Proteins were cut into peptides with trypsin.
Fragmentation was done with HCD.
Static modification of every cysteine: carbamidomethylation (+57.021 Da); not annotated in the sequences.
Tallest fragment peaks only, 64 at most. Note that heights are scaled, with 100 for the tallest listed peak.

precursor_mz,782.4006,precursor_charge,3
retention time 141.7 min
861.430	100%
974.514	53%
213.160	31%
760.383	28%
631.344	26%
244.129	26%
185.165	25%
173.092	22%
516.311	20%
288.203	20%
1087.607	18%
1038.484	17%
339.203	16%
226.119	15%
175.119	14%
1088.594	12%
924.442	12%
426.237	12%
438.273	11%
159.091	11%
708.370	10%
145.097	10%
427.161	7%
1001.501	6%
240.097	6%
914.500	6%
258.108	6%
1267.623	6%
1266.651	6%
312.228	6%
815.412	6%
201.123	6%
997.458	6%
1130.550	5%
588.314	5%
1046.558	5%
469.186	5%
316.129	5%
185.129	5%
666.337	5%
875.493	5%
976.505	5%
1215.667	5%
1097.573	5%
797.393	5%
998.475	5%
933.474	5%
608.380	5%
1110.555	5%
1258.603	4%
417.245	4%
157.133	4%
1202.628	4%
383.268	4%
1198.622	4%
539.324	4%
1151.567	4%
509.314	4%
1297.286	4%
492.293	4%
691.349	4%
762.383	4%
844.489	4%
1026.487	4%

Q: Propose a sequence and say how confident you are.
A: TAALSIEEWEQLITEDVEIR
How sure: 99%

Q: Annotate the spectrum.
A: a2 = 145.097; internal AL-CO = 157.133; W immonium = 159.091; b2 = 173.092; y1 = 175.119; internal AL = 185.129; internal LS = 201.123; b3-H2O = 226.119; internal EQ-H2O = 240.097; b3 = 244.129; internal EQ = 258.108; y2 = 288.203; internal EW = 316.129; b4-H2O = 339.203; y3 = 417.245; b5-H2O = 426.237; y4 = 516.311; b6-H2O = 539.324; y5 = 631.344; y6 = 760.383; b8-H2O = 797.393; b8 = 815.412; y7 = 861.430; y8 = 974.514; b9 = 1001.501; y9 = 1087.607; b10 = 1130.550; y10-NH3 = 1198.622; y10 = 1215.667; b11 = 1258.603
Likely co-fragmented peptide: LVVAPGALVGSIGVIM(ox)EFANIEK [z=3] - b2 = 213.160; b3 = 312.228; b4 = 383.268; b7 = 608.380; y9 = 1110.555